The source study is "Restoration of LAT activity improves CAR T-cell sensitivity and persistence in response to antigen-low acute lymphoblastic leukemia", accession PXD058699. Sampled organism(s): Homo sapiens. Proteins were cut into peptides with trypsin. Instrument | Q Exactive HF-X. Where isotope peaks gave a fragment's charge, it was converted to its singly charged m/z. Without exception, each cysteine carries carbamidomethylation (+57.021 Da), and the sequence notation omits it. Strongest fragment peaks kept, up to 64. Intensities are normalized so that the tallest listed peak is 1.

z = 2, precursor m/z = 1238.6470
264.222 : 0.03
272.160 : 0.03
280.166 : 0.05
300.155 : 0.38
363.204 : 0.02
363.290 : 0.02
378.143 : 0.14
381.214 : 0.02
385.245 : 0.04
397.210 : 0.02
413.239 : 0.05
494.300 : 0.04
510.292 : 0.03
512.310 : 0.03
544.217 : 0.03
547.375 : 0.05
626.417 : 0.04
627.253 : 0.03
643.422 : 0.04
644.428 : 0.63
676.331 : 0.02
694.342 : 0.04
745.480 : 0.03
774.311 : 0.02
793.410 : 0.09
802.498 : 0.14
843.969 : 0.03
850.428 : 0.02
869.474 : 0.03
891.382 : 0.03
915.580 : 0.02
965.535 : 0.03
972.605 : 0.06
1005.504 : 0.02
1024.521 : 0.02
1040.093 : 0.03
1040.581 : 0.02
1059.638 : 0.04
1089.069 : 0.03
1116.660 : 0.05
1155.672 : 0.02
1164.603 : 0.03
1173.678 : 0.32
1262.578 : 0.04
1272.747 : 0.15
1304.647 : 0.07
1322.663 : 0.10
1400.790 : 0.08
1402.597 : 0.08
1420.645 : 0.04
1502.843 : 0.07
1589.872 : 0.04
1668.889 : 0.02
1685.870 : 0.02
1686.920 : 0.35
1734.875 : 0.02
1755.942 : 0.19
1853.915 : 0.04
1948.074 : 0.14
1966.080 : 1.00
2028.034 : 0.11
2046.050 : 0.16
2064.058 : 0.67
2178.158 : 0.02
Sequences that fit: {"GELIPIS[Phospho]PSTEVGGSGIGTPPSVLK[Label:2H(4)]": "high, 99%"}
Molecular formula: C106H175[2H]4N26O39P
Mass error: -0.7 ppm
Matched intensity: 79%
Bond coverage: 19 of 24
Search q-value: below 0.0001
Protein: Myb-related protein B (MYBL2, P10244)
Location: 387-411
Organism: Homo sapiens
Observed mass: 2475.279 Da
Stretches of unproven order: G1-L3, T10-E11, P21-S22, L24-K25
Fragment annotation:
264.222	y2
272.160	a3
300.155	b3
363.290	y3
378.143	int. PIS[Phospho]
381.214	int. PPSV
385.245	a4
413.239	b4
494.300	int. PPSVL
510.292	b5
547.375	y5
626.417	y6-H2O
644.428	y6
745.480	y7
802.498	y8
843.969	y18++
915.580	y9
972.605	y10
1040.093	y22-H3PO4++
1059.638	y11
1089.069	y22++
1116.660	y12
1155.672	y13-H2O
1173.678	y13
1272.747	y14
1502.843	y16
1589.872	y17
1686.920	y18
1755.942	y19-H3PO4
1853.915	y19
1966.080	y21-H3PO4
2046.050	y21-H2O
2064.058	y21